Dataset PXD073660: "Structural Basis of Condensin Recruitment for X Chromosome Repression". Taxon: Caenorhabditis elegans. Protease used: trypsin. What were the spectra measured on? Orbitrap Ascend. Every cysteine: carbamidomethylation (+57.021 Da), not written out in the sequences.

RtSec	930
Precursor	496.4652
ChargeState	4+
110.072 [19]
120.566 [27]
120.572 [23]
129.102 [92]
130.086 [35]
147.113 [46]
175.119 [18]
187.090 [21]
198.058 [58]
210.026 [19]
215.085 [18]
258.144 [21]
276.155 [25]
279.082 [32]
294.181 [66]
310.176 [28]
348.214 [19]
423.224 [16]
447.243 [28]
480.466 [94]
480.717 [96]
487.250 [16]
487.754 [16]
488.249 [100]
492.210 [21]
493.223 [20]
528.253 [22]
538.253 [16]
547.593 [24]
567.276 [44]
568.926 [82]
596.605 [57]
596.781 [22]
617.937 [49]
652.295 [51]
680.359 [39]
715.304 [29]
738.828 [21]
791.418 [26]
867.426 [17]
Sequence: M(+15.99)MVEHM(+15.99)HSTSKNDEFK
Probability correct: 65%
Runners-up: MM(+15.99)VEHM(+15.99)HSTSKNDEFK 30%
Source protein: Condensin complex subunit 1 (dpy-28, Q9U2M1); Position in protein: 1377-1392; Organism: Caenorhabditis elegans; Observed mass: 1981.832 Da
Fragment assignments (first sequence):
| m/z | ion |
|---|---|
| 110.072 | imm H |
| 129.102 | y1-H2O |
| 130.086 | y1-NH3 |
| 147.113 | y1 |
| 215.085 | b2-CH4SO |
| 279.082 | b2 |
| 294.181 | y2 |
| 423.224 | y3 |
| 480.466 | parent-CH4SO^4 |
| 480.717 | parent-CH4SO^4 isotope |
| 492.210 | parent-NH3^4 |
| 528.253 | y9^2 |
| 538.253 | y4 |
| 568.926 | y14^3 |
| 596.781 | y10^2 |
| 652.295 | y5 |
| 738.828 | y12^2 |
| 867.426 | y7 |